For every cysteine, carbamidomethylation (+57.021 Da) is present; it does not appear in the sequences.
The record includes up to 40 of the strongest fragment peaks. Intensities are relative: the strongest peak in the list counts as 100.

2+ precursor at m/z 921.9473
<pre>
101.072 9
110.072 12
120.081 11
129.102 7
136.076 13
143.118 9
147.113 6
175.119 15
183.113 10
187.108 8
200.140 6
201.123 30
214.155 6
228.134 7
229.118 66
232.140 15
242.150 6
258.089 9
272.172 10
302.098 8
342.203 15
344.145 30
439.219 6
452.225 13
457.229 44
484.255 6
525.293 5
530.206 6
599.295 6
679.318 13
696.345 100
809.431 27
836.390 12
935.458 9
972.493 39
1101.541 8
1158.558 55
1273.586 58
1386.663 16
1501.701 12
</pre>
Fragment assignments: y1 = 175.119; y2 = 232.140; y4 = 452.225; y5 = 599.295; y6 = 696.345; y7 = 809.431; y8 = 972.493; y9 = 1101.541; y10 = 1158.558; y11 = 1273.586; y12 = 1386.663; y13 = 1501.701; b2 = 229.118; b3 = 342.203; b4 = 457.229; y6-NH3 = 679.318; b4-H2O = 439.219; a2 = 201.123; internal DGE = 302.098; internal DLD = 344.145; immonium F = 120.081; immonium Y = 136.076
Peptide: LDLDIDGEYLPFGYGR
How sure: 0.99
Formula: C85H123N19O27; Calculated mass: 1841.8836 Da; Mass error: -1.9 ppm; Cleavages seen: 13 of 15; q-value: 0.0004; Neutral mass: 1841.880 Da

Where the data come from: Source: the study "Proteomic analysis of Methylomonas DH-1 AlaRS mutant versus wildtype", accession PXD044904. The sample was prepared from Methylomonas sp. Experimental condition: strain: DH-1; material: cells; medium: nitrate mineral salts medium with 20% methane. Protease: trypsin. Fragmentation by HCD; spectra measured on Q Exactive Plus.